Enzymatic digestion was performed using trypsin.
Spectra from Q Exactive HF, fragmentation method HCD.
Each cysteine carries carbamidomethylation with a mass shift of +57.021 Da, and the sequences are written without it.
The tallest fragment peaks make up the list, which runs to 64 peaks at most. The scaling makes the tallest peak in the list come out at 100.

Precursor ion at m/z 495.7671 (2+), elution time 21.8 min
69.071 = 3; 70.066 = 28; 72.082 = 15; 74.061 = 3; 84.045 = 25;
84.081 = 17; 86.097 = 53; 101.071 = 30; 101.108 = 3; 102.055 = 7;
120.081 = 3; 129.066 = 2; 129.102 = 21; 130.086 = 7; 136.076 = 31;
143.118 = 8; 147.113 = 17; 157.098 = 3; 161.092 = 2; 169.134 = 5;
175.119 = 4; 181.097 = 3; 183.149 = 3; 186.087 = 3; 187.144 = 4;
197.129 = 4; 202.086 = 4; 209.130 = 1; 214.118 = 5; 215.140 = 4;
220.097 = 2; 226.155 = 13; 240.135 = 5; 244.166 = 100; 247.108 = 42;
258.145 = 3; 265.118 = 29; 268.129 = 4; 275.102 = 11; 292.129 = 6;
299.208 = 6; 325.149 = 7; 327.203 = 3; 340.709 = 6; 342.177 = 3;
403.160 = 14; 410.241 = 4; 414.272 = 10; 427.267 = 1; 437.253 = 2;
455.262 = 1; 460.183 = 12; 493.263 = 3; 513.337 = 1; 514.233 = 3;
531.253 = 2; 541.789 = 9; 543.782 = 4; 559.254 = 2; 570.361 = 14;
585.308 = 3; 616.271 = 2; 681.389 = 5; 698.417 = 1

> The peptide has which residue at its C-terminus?
Lysine, K.

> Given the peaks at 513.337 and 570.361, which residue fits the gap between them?
gap=57.024; residue=glycine (G); residue mass=57.021

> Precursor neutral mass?
989.520 Da = 2 × (m/z − 1.00728).

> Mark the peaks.
- 147.113: y1 +K
- 244.166: y2 +P
- 414.272: y4 +GI
- 513.337: y5 +V
- 570.361: y6 +G
- 698.417: y7 +Q
- 129.102: y1-H2O
- 130.086: y1-NH3
- 226.155: y2-H2O
- 681.389: y7-NH3
- 275.102: b2-H2O
- 403.160: b3-H2O
- 460.183: b4-H2O
- 559.254: b5-H2O
- 616.271: b6-H2O
- 102.055: a1
- 265.118: a2
- 157.098: internal-GV
- 186.087: internal-QG
- 214.118: internal-GVG
- 292.129: internal-YQ
- 327.203: internal-GVGI
- 342.177: internal-QGVG
- 70.066: immonium P
- 72.082: immonium V
- 84.045: immonium E-H2O
- 84.081: immonium K-NH3
- 86.097: immonium L/I
- 101.071: immonium Q
- 101.108: immonium K
- 136.076: immonium Y

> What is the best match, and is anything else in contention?
EYQGVGIPK [0.99]

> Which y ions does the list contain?
y1, y2, y4, y5, y6 and y7.

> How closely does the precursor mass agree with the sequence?
Calculated m/z 495.7664 implies an error of +1.5 ppm.